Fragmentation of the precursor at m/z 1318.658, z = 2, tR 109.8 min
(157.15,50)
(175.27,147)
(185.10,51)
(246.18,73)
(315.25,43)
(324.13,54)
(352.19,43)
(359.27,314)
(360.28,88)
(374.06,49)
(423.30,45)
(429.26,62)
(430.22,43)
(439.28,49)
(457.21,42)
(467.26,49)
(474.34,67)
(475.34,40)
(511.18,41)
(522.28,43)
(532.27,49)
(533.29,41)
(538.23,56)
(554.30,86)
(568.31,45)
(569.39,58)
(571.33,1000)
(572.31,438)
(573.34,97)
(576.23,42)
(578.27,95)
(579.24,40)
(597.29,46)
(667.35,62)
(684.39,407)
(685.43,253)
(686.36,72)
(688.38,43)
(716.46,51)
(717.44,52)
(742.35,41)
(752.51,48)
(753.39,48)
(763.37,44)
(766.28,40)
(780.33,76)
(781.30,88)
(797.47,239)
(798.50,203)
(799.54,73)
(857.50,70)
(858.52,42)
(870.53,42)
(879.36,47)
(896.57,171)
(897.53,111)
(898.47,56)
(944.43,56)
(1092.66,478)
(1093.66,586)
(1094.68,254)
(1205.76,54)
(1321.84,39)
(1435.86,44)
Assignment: ALEDM(+15.99)GFYC(+57.02)VDNLPVVLLPDLAR 0.99
Modifications: oxidation on M5 and carbamidomethylation on C9 | Calculated monoisotopic mass: 2635.3026 Da | Intensity explained: 54% | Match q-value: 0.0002 | Neutral mass: 2635.301 Da
Matched peaks:
* 175.27 = y1
* 185.10 = b2
* 246.18 = y2
* 359.27 = y3
* 360.28 = y3 iso1
* 429.26 = b4
* 457.21 = y4-NH3
* 474.34 = y4
* 554.30 = y5-NH3
* 571.33 = y5
* 572.31 = y5 iso1
* 576.23 = b5
* 667.35 = y6-NH3
* 684.39 = y6
* 780.33 = b7
* 797.47 = y7
* 896.57 = y8
* 897.53 = y8 iso1
* 1092.66 = y10
* 1205.76 = y11

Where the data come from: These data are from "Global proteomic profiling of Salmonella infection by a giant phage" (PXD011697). Conditions of this sample: organism: Salmonella enterica serovar Typhimurium; material: cells; medium: M9CA medium with glucose. Enzymatic digestion was performed using trypsin. Which instrument? Orbitrap Fusion Lumos. Fragments were measured at unit resolution, so match them within 0.5 m/z.